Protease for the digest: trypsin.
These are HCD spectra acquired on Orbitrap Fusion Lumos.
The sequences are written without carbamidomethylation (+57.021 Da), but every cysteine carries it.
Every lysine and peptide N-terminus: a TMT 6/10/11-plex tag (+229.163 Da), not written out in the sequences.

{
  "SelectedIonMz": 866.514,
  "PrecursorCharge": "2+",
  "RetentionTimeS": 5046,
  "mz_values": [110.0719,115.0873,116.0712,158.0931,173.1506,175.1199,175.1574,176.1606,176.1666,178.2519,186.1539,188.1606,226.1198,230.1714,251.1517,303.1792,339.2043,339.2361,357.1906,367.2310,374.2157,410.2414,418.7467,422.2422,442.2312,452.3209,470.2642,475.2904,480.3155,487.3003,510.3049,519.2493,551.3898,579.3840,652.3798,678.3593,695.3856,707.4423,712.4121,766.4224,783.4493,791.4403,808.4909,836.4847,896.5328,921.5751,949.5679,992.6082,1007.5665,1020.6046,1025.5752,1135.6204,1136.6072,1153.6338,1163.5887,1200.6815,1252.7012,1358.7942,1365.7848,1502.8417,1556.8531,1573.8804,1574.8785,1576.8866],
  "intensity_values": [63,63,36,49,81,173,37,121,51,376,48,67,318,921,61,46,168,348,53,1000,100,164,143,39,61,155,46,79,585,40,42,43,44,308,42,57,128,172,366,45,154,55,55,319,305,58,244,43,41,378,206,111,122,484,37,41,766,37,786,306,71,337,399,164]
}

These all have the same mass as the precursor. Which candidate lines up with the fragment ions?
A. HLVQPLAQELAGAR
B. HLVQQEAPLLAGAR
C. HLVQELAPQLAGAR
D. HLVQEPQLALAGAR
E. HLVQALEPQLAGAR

The answer is C. Matching the b and y ions to the spectrum gives 13 for A, 13 for B, 19 for C, 15 for D and 15 for E.

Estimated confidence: 0.99
Fragment annotation: b1 367.23; whole tag 230.17; y13 1365.78; y12 1252.70; b2 480.32; y11 1153.63; b7 1020.60; y7 712.41; a1 339.24; b5 836.48; internal-PQ 226.12; b3 579.38; y9 896.53; b6 949.57; y10 1025.58; y1 175.12; b4 707.44; internal-PQL 339.20; internal-LAPQ 410.24; a2 452.32; y8 783.45; y7-NH3 695.39; y11-NH3 1136.61; y11-H2O 1135.62; y4 374.22; H immonium 110.07; internal-QELA 442.23; a6 921.58; a5 808.49; y4-NH3 357.19; y1-NH3 158.09; internal-LVQE 470.26; y3 303.18; y8-NH3 766.42; a3 551.39; a7 992.61; y10-H2O 1007.57; y5 487.30; b10 1358.79